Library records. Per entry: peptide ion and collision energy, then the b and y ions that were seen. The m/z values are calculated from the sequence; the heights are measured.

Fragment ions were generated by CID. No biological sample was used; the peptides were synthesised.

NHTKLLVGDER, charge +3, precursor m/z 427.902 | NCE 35
{175.119, 7.3} y1, {210.098, 0.2} y3++, {238.609, 0.9} y4++, {241.130, 0.2} b4++, {252.109, 19.3} b2
{288.143, 12.6} y5++, {297.672, 2.1} b5++, {304.162, 88.5} y2, {344.685, 3.0} y6++, {353.157, 2.3} b3
{354.214, 25.1} b6++, {401.227, 2.7} y7++, {403.748, 38.0} b7++, {419.188, 12.6} y3, {465.274, 3.4} y8++
{476.210, 58.3} y4, {481.252, 37.8} b4, {489.772, 100.0} b9++, {515.798, 43.8} y9++, {554.293, 5.5} b10++
{575.278, 39.2} y5, {584.328, 2.9} y10++, {594.336, 4.3} b5, {688.362, 5.6} y6, {707.420, 4.3} b6
{801.446, 2.9} y7, {806.488, 1.1} b7, {929.541, 0.3} y8, {978.537, 0.1} b9

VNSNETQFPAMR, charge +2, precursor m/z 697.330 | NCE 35
{214.119, 2.1} b2, {301.151, 2.0} b3, {306.159, 3.0} y2, {375.192, 0.1} y6++, {377.197, 3.3} y3
{415.194, 1.7} b4, {474.249, 100.0} y4, {490.237, 0.4} y8++, {544.236, 8.7} b5, {547.258, 0.7} y9++
{590.774, 11.4} y10++, {621.318, 59.5} y5, {645.284, 3.4} b6, {647.796, 6.8} y11++, {749.376, 19.3} y6
{773.342, 15.5} b7, {850.424, 36.7} y7, {920.411, 27.5} b8, {979.467, 10.4} y8, {1017.464, 1.4} b9
{1088.501, 2.2} b10, {1093.510, 8.8} y9, {1180.542, 20.6} y10, {1219.541, 6.8} b11, {1294.584, 0.4} y11

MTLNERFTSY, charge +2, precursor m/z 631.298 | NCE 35
{182.081, 7.6} y1, {233.095, 11.6} b2, {269.113, 60.4} y2, {337.169, 0.3} y5++, {346.180, 2.9} b3
{370.161, 10.1} y3, {373.187, 0.5} b6++, {401.690, 0.5} y6++, {446.721, 1.5} b7++, {460.222, 8.5} b4
{497.245, 14.3} b8++, {515.254, 26.4} y8++, {517.229, 17.4} y4, {540.761, 36.0} b9++, {565.777, 8.2} y9++
{589.265, 9.4} b5, {673.330, 31.2} y5, {745.366, 29.6} b6, {802.373, 27.1} y6, {892.435, 35.5} b7
{916.416, 59.5} y7, {993.482, 100.0} b8, {1029.500, 57.7} y8, {1080.514, 27.0} b9, {1130.548, 15.1} y9

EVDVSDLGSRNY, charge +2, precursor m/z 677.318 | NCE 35
{229.118, 4.4} b2, {296.124, 13.6} y2, {344.145, 9.7} b3, {355.185, 1.0} y6++, {443.214, 17.7} b4
{452.225, 17.8} y3, {456.215, 0.7} y8++, {505.749, 3.7} y9++, {530.246, 20.1} b5, {539.257, 24.4} y4
{563.262, 9.9} y10++, {596.279, 100.0} y5, {645.273, 17.8} b6, {709.363, 28.6} y6, {758.357, 25.5} b7
{815.378, 9.9} b8, {824.390, 29.3} y7, {902.410, 7.3} b9, {911.422, 85.8} y8, {1010.490, 10.6} y9
{1058.511, 31.8} b10, {1125.517, 23.2} y10, {1172.554, 5.6} b11, {1224.585, 0.2} y11

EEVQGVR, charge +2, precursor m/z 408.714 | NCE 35
{175.119, 17.9} y1, {230.137, 3.4} y4++, {259.092, 3.5} b2, {274.187, 6.5} y2, {279.672, 18.5} y5++
{331.209, 100.0} y3, {344.193, 0.9} y6++, {358.161, 2.9} b3, {459.267, 28.9} y4, {486.219, 1.2} b4
{543.241, 0.3} b5, {558.336, 9.5} y5, {642.309, 0.8} b6, {687.378, 0.1} y6